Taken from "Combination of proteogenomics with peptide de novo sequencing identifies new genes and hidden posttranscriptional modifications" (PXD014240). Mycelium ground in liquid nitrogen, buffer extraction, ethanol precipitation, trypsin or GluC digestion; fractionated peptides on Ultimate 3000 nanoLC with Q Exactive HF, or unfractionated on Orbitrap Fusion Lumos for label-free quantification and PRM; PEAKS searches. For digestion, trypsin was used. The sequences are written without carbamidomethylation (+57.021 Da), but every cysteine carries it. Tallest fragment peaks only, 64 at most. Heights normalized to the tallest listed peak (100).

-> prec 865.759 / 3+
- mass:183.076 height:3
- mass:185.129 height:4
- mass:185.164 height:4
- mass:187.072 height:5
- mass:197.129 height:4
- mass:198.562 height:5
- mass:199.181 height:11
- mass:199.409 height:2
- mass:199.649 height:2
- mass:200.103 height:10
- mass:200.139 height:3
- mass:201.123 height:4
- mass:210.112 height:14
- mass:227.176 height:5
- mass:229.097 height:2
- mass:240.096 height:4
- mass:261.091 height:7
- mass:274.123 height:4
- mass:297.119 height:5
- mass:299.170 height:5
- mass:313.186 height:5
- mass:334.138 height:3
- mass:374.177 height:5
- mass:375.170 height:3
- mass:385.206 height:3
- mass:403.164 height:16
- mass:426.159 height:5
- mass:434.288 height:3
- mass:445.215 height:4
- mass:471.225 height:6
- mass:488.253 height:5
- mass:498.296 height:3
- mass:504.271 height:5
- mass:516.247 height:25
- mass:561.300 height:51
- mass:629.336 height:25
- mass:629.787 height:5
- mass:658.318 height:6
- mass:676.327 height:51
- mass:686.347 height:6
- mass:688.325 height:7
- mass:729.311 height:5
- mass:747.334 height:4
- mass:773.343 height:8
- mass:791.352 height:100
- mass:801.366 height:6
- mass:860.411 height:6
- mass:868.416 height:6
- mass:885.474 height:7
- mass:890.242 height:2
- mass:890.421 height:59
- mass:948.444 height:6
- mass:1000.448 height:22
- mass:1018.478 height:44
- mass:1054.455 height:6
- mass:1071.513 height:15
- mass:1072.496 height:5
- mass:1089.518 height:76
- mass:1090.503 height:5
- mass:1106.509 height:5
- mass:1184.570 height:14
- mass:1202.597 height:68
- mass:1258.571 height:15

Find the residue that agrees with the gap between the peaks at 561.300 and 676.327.
The residue matching the gap of 115.027 is asparagine (N) with deamidation, residue mass 115.027.

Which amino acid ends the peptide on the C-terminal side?
Residue: arginine (R).

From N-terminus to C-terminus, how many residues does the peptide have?
25 residues in total.

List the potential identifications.
AAMELLGDFASSTVIAQVDN(deam)GSLER (0.99)

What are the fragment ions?
ion	m/z
internal IA	185.129
internal LL-CO	199.181
internal AQ	200.103
internal TV	201.123
internal LL	227.176
internal ME	261.091
b3	274.123
internal AQV	299.170
internal IAQ	313.186
internal DFA	334.138
a4	375.170
b4	403.164
a5	488.253
y4	504.271
b5	516.247
y5	561.300
b6	629.336
y6-H2O	658.318
y6	676.327
b7	686.347
y7-H2O	773.343
y7	791.352
b8	801.366
y8	890.421
b9	948.444
y9	1018.478
y10-H2O	1071.513
y10-NH3	1072.496
y10	1089.518
b11	1106.509
y11-H2O	1184.570
y11	1202.597

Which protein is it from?
DUF1479 domain protein (SMACR_09161, A0A8S8ZTB3), residues 404 to 428.